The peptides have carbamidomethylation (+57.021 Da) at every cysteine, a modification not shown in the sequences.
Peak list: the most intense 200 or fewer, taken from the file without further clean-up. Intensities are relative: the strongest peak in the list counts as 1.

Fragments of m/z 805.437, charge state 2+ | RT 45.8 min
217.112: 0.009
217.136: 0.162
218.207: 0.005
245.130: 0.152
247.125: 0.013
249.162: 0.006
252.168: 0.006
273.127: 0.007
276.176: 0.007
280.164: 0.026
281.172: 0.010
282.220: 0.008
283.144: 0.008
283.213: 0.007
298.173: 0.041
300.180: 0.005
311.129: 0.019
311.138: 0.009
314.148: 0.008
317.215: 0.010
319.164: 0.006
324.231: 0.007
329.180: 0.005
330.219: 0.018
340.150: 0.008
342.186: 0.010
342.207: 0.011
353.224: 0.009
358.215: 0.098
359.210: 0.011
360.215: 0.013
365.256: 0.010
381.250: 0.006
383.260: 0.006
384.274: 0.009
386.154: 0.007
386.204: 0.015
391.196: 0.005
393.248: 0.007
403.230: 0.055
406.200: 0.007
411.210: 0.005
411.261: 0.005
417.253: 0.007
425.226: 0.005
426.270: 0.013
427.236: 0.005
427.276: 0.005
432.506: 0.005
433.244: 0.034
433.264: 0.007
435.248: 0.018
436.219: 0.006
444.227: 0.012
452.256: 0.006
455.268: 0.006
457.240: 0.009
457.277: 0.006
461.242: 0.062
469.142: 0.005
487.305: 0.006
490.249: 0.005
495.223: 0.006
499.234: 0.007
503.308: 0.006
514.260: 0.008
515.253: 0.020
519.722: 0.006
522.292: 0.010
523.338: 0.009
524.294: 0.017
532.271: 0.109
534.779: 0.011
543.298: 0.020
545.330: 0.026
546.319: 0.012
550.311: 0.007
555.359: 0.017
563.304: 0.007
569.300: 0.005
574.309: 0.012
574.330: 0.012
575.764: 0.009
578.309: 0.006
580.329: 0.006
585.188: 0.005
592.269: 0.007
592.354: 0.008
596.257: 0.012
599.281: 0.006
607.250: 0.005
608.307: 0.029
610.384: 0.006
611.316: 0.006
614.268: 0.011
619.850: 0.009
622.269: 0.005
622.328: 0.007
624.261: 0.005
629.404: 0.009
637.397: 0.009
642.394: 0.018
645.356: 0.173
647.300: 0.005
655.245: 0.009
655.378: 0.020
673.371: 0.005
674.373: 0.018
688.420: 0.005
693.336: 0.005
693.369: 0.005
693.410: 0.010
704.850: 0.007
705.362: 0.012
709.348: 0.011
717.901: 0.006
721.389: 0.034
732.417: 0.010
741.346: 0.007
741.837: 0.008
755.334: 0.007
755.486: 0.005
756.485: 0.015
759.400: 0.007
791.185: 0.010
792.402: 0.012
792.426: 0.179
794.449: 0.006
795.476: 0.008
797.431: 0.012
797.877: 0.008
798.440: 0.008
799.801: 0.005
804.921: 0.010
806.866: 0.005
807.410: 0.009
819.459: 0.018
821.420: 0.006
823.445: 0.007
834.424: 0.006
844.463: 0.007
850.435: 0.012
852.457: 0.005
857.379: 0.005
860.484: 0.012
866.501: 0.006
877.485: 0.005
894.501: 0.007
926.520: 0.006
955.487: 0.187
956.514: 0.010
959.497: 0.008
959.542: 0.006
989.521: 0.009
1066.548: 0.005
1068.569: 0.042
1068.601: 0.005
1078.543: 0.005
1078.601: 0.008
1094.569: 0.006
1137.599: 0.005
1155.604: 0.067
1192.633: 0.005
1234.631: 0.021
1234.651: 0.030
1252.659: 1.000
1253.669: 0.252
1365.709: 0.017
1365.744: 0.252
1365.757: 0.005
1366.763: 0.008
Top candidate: MLLPSLYFLELDR
Match confidence: confident
Close rivals: n/a
Molecular formula: C76H120N16O20S; Cleavages seen: 9 of 12; Taxon: Caulobacter vibrioides
Assigned peaks:
1252.659 y10
1253.669 y10 isotope
1365.744 y11
955.487 y7
792.426 y6
645.356 y5
217.136 a2
245.130 b2
532.271 y4
358.215 b3
1155.604 y9
461.242 int. PSLY
403.230 y3
1068.569 y8
298.173 int. LPS
721.389 int. PSLYFL
1234.651 y10-H2O
608.307 int. PSLYF
280.164 int. LPS-H2O
655.378 b6
674.373 y11-H2O²⁺
330.219 a3
524.294 b5-H2O
386.204 y3-NH3
311.138 int. YF
514.260 y4-H2O
283.144 int. YF-CO
1078.601 b9
324.231 int. LLP
578.309 y9²⁺
455.268 b4
1137.599 y9-H2O
427.276 a4
569.300 y9-H2O²⁺
411.261 int. LLPS

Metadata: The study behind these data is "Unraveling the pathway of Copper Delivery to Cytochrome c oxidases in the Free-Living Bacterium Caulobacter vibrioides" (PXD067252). The sample is from Caulobacter vibrioides NA1000. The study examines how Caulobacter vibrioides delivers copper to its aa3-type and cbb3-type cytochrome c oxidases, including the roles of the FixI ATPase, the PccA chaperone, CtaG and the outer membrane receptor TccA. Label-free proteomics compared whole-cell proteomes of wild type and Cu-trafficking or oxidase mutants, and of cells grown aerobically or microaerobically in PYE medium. Recorded for this sample: strain: NA1000; material: whole cells. For digestion, trypsin was used. Measurements were performed with timsTOF Pro as the instrument.